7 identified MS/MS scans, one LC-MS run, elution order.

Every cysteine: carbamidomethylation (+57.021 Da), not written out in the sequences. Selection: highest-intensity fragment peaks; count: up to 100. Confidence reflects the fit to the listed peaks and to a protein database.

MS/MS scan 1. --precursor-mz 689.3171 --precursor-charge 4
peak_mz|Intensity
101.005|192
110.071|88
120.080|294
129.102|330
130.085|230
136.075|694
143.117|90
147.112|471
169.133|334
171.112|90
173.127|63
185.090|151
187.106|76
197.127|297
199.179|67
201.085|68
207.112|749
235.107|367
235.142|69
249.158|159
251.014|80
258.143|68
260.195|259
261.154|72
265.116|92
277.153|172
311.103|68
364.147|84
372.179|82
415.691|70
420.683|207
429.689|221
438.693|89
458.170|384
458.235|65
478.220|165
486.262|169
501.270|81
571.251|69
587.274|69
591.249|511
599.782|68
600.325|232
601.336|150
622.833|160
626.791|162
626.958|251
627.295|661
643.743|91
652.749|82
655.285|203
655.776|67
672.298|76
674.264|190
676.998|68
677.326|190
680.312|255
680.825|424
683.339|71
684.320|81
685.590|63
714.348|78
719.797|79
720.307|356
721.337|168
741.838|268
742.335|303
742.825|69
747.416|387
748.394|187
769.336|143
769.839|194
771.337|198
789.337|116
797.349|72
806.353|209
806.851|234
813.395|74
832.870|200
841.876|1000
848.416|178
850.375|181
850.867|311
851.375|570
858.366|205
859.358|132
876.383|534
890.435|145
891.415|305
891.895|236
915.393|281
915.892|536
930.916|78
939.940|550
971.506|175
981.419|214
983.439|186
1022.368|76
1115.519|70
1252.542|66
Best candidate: MRESSPTSPVAETEGTIMEESSRDK, probability 99%
Formula: C110H184N32O46S2
Species: Homo sapiens
Neutral mass: 2753.239 Da
Assigned peaks: 129.102 [y1-18] | 130.085 [y1-17] | 147.112 [y1] | 429.689 [b8-18^2+] | 438.693 [b8^2+] | 478.220 [b9-18^2+] | 591.249 [b5] | 626.791 [y11^2+] | 626.958 [y17^3+] | 627.295 [internal PVAETE] | 721.337 [y6] | 741.838 [y13^2+] | 742.335 [y13^2+ isotope] | 742.825 [b14-18^2+] | 771.337 [b7-18] | 789.337 [b7] | 797.349 [y14-18^2+] | 806.353 [y14^2+] | 806.851 [y14^2+ isotope] | 832.870 [y15-18^2+] | 841.876 [y15^2+] | 850.375 [y7] | 858.366 [b8-18] | 859.358 [b8-17] | 876.383 [b8] | 891.415 [y16^2+] | 930.916 [y17-18^2+] | 939.940 [y17^2+] | 981.419 [y8] | 983.439 [y18^2+]

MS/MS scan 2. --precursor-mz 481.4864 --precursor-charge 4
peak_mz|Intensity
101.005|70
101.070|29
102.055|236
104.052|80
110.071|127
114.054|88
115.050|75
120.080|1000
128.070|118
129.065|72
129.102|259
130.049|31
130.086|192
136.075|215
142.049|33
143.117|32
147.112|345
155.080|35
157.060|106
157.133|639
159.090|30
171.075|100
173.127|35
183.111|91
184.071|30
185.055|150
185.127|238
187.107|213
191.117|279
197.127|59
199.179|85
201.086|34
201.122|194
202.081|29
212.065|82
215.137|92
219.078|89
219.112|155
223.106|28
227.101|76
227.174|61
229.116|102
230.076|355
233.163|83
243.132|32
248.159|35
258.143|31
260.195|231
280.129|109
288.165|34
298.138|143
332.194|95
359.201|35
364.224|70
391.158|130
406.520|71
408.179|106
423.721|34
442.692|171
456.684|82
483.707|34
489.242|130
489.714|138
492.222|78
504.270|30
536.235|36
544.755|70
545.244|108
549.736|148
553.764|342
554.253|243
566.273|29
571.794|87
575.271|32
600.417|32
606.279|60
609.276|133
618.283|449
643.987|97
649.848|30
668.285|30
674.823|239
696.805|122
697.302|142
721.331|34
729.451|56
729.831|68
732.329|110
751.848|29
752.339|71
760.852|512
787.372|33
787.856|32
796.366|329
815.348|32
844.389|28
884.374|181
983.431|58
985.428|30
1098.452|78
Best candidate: ALFAGDIEEMEERREK, probability 99%
Formula: C81H131N23O29S
Species: Homo sapiens
Neutral mass: 1921.916 Da
Assigned peaks: 101.070 [internal AG-28] | 102.055 [Imm-E] | 104.052 [Imm-M] | 120.080 [Imm-F] | 129.065 [internal AG] | 129.102 [y1-18] | 130.086 [y1-17] | 147.112 [y1] | 157.133 [a2] | 185.127 [b2] | 191.117 [internal FA-28] | 201.122 [internal DI-28] | 215.137 [internal IE-28] | 219.112 [internal FA] | 229.116 [internal DI] | 243.132 [internal IE] | 258.143 [y2-18] | 332.194 [b3] | 359.201 [y5^2+] | 391.158 [internal FAGD] | 423.721 [y6^2+] | 489.242 [y7^2+] | 544.755 [y8-18^2+] | 545.244 [y8-17^2+] | 553.764 [y8^2+] | 575.271 [b6] | 609.276 [y9-18^2+] | 618.283 [y9^2+] | 674.823 [y10^2+] | 732.329 [y11^2+] | 751.848 [y12-18^2+] | 752.339 [y12-17^2+] | 760.852 [y12^2+] | 787.372 [y13-18^2+] | 787.856 [y13-17^2+] | 796.366 [y13^2+]

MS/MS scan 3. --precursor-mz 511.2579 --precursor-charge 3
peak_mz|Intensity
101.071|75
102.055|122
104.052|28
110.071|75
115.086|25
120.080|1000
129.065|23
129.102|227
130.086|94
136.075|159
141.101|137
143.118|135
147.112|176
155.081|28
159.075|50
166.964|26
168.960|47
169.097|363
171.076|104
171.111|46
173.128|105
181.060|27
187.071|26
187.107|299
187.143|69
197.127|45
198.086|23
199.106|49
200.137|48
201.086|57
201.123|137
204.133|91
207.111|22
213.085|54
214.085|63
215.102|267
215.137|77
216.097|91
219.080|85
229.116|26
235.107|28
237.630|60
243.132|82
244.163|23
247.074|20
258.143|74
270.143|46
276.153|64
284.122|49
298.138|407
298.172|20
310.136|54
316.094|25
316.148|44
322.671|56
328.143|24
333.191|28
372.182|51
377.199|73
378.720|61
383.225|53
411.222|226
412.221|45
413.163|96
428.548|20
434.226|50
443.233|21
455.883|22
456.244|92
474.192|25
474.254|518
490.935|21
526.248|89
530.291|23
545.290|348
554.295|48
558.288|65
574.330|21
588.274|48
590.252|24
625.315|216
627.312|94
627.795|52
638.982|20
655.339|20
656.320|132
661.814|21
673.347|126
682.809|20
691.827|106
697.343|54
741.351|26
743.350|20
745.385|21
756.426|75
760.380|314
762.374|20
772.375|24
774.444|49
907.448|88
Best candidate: VDPAELFSQAPTEK, probability 99%
Formula: C68H106N16O24
Species: Homo sapiens
Neutral mass: 1530.752 Da
Assigned peaks: 101.071 [Imm-Q] | 102.055 [Imm-E] | 120.080 [Imm-F] | 129.102 [y1-18] | 130.086 [y1-17] | 141.101 [internal PA-28] | 147.112 [y1] | 169.097 [internal PA] | 171.111 [internal PT-28] | 187.107 [a2] | 198.086 [internal SQ-18] | 199.106 [internal PT] | 201.086 [internal AE] | 207.111 [internal FS-28] | 213.085 [internal DP] | 215.102 [b2] | 215.137 [internal EL-28] | 216.097 [internal SQ] | 229.116 [y4-17^2+] | 235.107 [internal FS] | 237.630 [y4^2+] | 243.132 [internal EL] | 258.143 [y2-18] | 270.143 [internal APT] | 276.153 [y2] | 284.122 [internal DPA] | 298.138 [internal PAE] | 372.182 [y7-17^2+] | 377.199 [y3] | 411.222 [internal PAEL] | 413.163 [internal DPAE] | 456.244 [y4-18] | 474.254 [y4] | 545.290 [y5] | 558.288 [internal PAELF] | 625.315 [b6] | 655.339 [y6-18] | 656.320 [y6-17] | 673.347 [y6] | 743.350 [y7-17] | 760.380 [y7] | 772.375 [b7] | 907.448 [y8]

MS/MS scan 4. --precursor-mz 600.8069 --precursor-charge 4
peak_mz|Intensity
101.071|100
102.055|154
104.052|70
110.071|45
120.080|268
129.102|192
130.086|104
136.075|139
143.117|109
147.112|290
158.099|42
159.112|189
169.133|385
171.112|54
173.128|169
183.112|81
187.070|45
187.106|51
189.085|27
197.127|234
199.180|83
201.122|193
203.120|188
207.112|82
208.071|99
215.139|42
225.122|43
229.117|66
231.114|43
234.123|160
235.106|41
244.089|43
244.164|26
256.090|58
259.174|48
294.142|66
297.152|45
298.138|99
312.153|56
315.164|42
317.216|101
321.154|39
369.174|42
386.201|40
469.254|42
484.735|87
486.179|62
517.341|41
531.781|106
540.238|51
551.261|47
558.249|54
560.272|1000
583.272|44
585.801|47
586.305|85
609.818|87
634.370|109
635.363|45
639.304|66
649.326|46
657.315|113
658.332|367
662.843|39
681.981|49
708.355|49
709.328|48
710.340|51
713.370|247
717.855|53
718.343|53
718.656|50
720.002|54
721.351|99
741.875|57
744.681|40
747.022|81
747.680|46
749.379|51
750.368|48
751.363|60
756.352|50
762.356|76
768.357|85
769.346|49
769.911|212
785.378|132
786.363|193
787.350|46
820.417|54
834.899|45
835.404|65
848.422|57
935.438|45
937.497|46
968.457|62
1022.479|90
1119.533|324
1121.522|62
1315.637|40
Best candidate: QSVAN(deam)GVEISVPVPSDADSPRFK, probability 98%
Formula: C104H166N28O37
Species: Homo sapiens
Neutral mass: 2399.198 Da
Assigned peaks: 101.071 [a1] | 102.055 [Imm-E] | 120.080 [Imm-F] | 129.102 [y1-18] | 130.086 [y1-17] | 147.112 [y1] | 183.112 [y4^3+] | 244.089 [internal AN(deam)G] | 297.152 [b3-18] | 298.138 [b3-17] | 315.164 [b3] | 369.174 [b4-17] | 386.201 [b4] | 486.179 [internal PSDAD] | 540.238 [b6-18] | 551.261 [y10-18^2+] | 558.249 [b6] | 560.272 [y10^2+] | 634.370 [y5] | 639.304 [b7-18] | 649.326 [y12-18^2+] | 657.315 [b7] | 658.332 [y12^2+] | 749.379 [y6] | 768.357 [b8-18] | 786.363 [b8] | 820.417 [y7] | 935.438 [y8] | 968.457 [b10-18] | 1022.479 [y9] | 1119.533 [y10] | 1315.637 [y12]

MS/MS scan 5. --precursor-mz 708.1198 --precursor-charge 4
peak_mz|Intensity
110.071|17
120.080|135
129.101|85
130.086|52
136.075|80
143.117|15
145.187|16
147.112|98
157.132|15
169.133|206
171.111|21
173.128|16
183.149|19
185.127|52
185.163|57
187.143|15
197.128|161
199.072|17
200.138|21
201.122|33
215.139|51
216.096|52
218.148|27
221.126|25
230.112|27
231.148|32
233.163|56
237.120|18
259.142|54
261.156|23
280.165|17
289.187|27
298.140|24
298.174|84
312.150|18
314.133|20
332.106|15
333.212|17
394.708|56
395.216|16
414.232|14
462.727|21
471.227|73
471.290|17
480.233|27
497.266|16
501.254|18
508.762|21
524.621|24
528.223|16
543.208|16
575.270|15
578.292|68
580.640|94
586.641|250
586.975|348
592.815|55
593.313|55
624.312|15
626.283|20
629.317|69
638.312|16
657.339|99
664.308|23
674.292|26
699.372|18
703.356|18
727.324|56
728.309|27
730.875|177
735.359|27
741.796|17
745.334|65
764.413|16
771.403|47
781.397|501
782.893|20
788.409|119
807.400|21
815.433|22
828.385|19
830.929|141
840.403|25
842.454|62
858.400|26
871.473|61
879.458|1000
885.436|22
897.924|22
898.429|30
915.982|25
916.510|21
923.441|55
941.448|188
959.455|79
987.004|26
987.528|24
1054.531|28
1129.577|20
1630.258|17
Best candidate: LATQSN(deam)EITIPVTFESRAQLGGPEAAK, probability 95%
Formula: C123H201N33O43
Species: Homo sapiens
Neutral mass: 2828.450 Da
Assigned peaks: 120.080 [Imm-F] | 129.101 [y1-18] | 130.086 [y1-17] | 143.117 [internal LG-28] | 147.112 [y1] | 157.132 [a2] | 169.133 [internal PV-28] | 171.111 [internal LG] | 185.127 [b2] | 187.143 [internal IT-28] | 197.128 [internal PV] | 200.138 [y2-18] | 201.122 [y2-17] | 215.139 [internal IT] | 216.096 [internal QS] | 218.148 [y2] | 230.112 [internal TQ] | 280.165 [internal PVT-18] | 289.187 [y3] | 298.174 [internal PVT] | 332.106 [internal SN(deam)E] | 414.232 [b4] | 497.266 [y5-18] | 586.641 [y17^3+] | 586.975 [y17^3+ isotope] | 592.815 [y12^2+] | 593.313 [y12^2+ isotope] | 629.317 [y7] | 657.339 [y13^2+] | 727.324 [b7-18] | 728.309 [b7-17] | 730.875 [y14^2+] | 745.334 [b7] | 781.397 [y15^2+] | 830.929 [y16^2+] | 840.403 [b8-18] | 879.458 [y17^2+] | 941.448 [b9-18] | 959.455 [b9] | 1054.531 [b10-18] | 1129.577 [b21^2+]

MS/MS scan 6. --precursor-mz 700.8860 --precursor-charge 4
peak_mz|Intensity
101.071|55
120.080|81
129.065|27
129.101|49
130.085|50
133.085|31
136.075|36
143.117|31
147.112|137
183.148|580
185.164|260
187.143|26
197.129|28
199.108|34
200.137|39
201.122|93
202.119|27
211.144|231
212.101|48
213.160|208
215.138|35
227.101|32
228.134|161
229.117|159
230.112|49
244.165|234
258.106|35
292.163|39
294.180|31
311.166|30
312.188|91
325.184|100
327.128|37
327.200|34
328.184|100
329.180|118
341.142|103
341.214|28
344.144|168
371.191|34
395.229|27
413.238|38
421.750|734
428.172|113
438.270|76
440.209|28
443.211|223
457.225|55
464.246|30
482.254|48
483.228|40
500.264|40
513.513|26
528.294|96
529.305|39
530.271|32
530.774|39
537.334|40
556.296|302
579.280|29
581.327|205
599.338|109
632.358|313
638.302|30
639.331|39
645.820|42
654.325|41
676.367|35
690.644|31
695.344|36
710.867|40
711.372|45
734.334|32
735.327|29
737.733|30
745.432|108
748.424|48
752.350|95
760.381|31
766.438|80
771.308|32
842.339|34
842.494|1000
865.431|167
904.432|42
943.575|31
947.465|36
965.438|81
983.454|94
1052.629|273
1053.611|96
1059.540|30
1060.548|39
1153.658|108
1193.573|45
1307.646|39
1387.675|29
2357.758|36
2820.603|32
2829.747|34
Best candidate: VLDDLPENSPINIVQTPIPITTSVPK, probability 90%
Formula: C126H210N30O41
Species: Homo sapiens
Neutral mass: 2799.515 Da
Assigned peaks: 101.071 [Imm-Q] | 129.101 [y1-18] | 130.085 [y1-17] | 147.112 [y1] | 183.148 [internal LP-28] | 185.164 [a2] | 187.143 [internal IT-28] | 197.129 [internal VP] | 199.108 [internal TP] | 200.137 [internal IN-28] | 201.122 [internal LD-28] | 202.119 [internal QT-28] | 211.144 [internal LP] | 212.101 [internal QT-18] | 213.160 [b2] | 215.138 [internal IT] | 227.101 [internal PE] | 228.134 [internal IN] | 229.117 [internal LD] | 230.112 [internal QT] | 244.165 [y2] | 294.180 [internal TPI-18] | 312.188 [internal TPI] | 325.184 [internal PIN] | 327.200 [internal NIV] | 328.184 [b3] | 329.180 [internal VQT] | 341.142 [internal PEN] | 341.214 [internal INI] | 344.144 [internal LDD] | 413.238 [y4-17] | 421.750 [y8^2+] | 428.172 [internal PENS] | 438.270 [internal PINI] | 443.211 [b4] | 457.225 [internal LDDL] | 537.334 [internal PINIV] | 556.296 [b5] | 599.338 [internal PITTSV] | 632.358 [y6] | 842.494 [y8] | 983.454 [b9] | 1052.629 [y10] | 1307.646 [b12]

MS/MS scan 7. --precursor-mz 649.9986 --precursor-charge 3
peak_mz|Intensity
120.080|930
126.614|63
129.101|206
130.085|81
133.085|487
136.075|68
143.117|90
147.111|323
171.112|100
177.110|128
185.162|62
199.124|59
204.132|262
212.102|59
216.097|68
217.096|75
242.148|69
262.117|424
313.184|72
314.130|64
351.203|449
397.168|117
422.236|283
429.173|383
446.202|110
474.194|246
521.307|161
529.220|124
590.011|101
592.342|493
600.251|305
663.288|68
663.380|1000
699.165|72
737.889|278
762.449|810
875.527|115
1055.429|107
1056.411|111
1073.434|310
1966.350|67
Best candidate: (pyro)-QTFNPTDTNALVAAVAFGK, probability 99%
Formula: C88H134N22O28
Species: Homo sapiens
Neutral mass: 1946.974 Da
Assigned peaks: 120.080 [Imm-F] | 129.101 [y1-18] | 130.085 [y1-17] | 143.117 [internal VA-28] | 147.111 [y1] | 171.112 [internal VA] | 204.132 [y2] | 212.102 [internal NP] | 216.097 [internal TN] | 242.148 [internal VAA] | 262.117 [internal FN] | 313.184 [internal AAVA] | 314.130 [internal PTD] | 351.203 [y3] | 422.236 [y4] | 446.202 [a4] | 474.194 [b4] | 521.307 [y5] | 529.220 [internal PTDTN] | 592.342 [y6] | 663.380 [y7] | 737.889 [y15^2+] | 762.449 [y8] | 875.527 [y9] | 1055.429 [b10-18] | 1056.411 [b10-17] | 1073.434 [b10]

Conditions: The sample comes from Homo sapiens. Recorded for this sample: material: colorectal tissue, microdissected cells (FFPE); clinical group: adenoma. Protease for the digest: trypsin. The fragmentation method was HCD.